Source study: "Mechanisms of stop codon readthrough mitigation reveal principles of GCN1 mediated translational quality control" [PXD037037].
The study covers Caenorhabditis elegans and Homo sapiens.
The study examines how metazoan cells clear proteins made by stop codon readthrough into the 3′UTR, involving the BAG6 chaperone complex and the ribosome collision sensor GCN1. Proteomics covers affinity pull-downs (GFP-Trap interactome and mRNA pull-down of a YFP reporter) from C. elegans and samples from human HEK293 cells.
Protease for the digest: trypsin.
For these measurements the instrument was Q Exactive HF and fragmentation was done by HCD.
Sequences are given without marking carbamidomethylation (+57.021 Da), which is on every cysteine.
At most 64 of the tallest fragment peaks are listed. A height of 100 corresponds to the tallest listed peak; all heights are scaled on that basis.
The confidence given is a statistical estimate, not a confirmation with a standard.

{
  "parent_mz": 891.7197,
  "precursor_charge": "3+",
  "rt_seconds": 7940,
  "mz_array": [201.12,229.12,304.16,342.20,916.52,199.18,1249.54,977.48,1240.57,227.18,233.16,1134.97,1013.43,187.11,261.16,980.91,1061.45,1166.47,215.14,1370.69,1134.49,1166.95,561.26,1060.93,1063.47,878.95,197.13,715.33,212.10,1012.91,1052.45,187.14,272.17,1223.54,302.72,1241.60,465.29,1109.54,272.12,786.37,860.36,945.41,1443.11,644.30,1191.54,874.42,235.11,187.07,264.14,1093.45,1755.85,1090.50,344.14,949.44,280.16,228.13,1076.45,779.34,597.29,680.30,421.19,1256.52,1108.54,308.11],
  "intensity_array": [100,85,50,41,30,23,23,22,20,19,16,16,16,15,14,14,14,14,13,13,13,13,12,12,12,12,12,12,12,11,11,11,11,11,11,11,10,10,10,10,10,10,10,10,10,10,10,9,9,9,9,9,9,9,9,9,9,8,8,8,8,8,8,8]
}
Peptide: DIIFCAGLMDSHGENYAAM[+15.9949]AADER
Probability correct: 90%
PTMs: oxidation on M19; Theoretical neutral mass: 2672.1305 Da; Cleavages seen: 9 of 23; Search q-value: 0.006; Protein: Nucleolar protein 16 (CELE_F49E2.5, A0A4V0IKJ7); Species: Caenorhabditis elegans; Precursor neutral mass: 2672.137 Da; Order taken from the database: D1-I2, F4-C5, A6-S11, H12-G13, E14-N15, Y16-A17, A18-M19, A20-D22, E23-R24
What each peak is: 201.12 [a2]; 229.12 [b2]; 304.16 [y2]; 342.20 [b3]; 421.19 [internal IFC]; 561.26 [y5]; 644.30 [y6-CH4SO]; 779.34 [y7]; 786.37 [y8-CH4SO]; 949.44 [y9-CH4SO]; 1012.91 [y19++]; 1013.43 [y9]; 1166.47 [y21++]; 1223.54 [b11]; 1249.54 [y12-CH4SO]; 1256.52 [y11]